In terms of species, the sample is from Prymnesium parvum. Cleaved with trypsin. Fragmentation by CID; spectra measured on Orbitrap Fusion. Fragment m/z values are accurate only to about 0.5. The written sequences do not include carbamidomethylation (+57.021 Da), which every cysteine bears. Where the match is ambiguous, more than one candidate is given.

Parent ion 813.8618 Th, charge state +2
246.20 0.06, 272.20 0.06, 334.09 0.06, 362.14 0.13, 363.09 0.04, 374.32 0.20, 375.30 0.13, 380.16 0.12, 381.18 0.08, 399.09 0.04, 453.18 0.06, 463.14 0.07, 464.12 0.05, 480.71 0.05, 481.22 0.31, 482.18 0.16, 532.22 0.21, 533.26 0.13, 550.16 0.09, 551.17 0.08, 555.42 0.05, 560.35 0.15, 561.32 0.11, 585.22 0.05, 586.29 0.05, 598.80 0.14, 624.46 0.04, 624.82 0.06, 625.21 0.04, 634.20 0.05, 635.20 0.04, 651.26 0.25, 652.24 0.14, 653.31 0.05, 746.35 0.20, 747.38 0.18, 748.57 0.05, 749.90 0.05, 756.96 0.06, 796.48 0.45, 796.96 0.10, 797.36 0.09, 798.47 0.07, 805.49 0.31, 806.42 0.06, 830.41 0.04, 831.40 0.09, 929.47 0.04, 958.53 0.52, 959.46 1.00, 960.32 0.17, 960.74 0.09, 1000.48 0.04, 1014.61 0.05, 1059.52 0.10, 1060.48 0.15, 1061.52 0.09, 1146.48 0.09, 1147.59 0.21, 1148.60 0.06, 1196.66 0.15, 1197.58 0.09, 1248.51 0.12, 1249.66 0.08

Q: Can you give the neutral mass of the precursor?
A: Evaluating 2 × (m/z − 1.00728) gives 1625.709 Da.

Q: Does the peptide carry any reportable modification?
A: Yes. Modification entry: acetylation on the N-terminus.

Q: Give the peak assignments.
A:
b3-H2O	362.14
y3	374.32
b3	380.16
a4	453.18
b4-H2O	463.14
b4	481.22
b5-H2O	550.16
y5	560.35
y12^2	624.46
b6-H2O	651.26
b6-H2O M+1	652.24
y7	746.35
y9	958.53
y10	1059.52
y11	1146.48

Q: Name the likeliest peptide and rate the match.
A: (ac)-SSYTSTPDADADARK
Certainty: 0.99
Close rivals: n/a

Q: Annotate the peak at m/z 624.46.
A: m/z 624.46 is assigned as y12^2, that is, the last 12 residues (TSTPDADADARK), charge 2+.

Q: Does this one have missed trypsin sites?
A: 1 (after R14).